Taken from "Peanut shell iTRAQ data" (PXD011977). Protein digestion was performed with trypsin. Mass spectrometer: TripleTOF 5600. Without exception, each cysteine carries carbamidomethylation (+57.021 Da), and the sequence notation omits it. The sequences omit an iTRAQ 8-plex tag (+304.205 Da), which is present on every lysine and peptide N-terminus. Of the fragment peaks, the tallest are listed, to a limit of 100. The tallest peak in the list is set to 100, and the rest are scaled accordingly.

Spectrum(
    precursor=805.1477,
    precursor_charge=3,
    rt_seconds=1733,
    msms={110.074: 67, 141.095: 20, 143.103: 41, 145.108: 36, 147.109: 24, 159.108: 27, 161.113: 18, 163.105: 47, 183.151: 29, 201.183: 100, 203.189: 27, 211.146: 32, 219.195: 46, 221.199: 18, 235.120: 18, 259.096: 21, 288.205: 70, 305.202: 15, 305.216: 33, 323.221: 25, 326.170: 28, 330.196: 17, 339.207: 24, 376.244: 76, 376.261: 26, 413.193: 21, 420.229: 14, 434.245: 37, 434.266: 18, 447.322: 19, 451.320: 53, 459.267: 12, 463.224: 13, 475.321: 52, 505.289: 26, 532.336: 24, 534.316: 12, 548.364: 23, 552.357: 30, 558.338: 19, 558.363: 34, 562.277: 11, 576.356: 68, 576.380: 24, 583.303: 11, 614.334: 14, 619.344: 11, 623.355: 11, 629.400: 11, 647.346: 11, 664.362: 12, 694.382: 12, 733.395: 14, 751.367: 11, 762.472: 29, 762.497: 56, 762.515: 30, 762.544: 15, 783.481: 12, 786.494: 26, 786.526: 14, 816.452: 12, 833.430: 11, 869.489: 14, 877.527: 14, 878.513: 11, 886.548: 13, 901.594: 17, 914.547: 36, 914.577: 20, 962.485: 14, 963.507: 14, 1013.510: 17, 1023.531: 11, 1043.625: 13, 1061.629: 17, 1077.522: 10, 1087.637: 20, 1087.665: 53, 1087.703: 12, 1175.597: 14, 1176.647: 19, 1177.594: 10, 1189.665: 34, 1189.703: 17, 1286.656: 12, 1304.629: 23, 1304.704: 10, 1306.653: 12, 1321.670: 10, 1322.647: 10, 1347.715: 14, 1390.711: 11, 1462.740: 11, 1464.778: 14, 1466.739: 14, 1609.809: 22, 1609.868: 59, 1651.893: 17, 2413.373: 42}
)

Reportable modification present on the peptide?
No reportable modification.

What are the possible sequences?
AVTPLQFQHPLDPLTK
Reliability: 99%
Other possibilities: none found

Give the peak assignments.
110.07: H immonium
326.17: int(PLD)
376.24: b1
413.19: int(FQH)
447.32: a2
451.32: y1
463.22: int(HPLD)
475.32: b2
548.36: a3
552.36: y2
558.36: b3-H2O
576.36: b3
762.50: y4
786.49: b5
877.53: y5
914.55: b6
1043.63: b7-H2O
1061.63: b7
1087.67: y7
1189.70: b8
1609.87: y11-H2O
1651.89: b12
2413.37: p

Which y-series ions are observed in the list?
y1, y2, y4, y5 and y7.

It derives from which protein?
Amine oxidase (Ahy_B01g055824, A0A445AXA0), residues 24 to 39.

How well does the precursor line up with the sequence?
Error +9.2 ppm vs. calculated m/z 805.1403.